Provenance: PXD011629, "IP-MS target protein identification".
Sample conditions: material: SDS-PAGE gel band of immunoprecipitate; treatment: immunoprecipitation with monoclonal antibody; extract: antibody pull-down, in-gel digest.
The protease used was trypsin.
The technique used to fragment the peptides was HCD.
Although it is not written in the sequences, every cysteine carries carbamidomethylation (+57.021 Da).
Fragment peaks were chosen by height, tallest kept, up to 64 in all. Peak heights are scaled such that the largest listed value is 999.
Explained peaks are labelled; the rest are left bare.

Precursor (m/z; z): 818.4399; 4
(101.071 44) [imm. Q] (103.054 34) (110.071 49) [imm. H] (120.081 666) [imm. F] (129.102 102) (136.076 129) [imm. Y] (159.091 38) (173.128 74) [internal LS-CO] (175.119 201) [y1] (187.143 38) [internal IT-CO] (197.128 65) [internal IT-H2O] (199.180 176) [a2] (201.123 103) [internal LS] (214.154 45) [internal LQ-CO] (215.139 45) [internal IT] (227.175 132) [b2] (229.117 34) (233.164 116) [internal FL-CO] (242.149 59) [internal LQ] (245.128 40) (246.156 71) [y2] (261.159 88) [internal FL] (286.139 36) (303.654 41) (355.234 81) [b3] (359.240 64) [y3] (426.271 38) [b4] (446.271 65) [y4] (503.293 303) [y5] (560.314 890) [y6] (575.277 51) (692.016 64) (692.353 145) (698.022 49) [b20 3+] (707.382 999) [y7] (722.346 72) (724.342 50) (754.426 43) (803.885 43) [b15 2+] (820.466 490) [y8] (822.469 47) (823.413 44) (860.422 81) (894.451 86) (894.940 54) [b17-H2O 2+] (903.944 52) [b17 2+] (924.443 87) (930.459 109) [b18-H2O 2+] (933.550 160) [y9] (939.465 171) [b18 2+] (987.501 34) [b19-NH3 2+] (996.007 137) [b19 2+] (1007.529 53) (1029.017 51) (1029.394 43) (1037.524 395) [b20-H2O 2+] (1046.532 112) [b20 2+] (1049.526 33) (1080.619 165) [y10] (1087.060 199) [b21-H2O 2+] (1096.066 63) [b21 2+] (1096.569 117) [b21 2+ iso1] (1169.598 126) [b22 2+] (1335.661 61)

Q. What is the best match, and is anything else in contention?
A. {"LLQAATNYHNGHTGQLSAITVFLLFGGSLAR": "very strong, 99%"}

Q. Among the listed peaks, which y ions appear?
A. y1, y2, y3, y4, y5, y6, y7, y8, y9 and y10.

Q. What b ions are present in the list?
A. b2, b3, b4, b15, b17, b18, b19, b20, b21 and b22.

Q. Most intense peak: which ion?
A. mz=707.382; ion=y7; description=the last 7 residues (FGGSLAR), charge 1+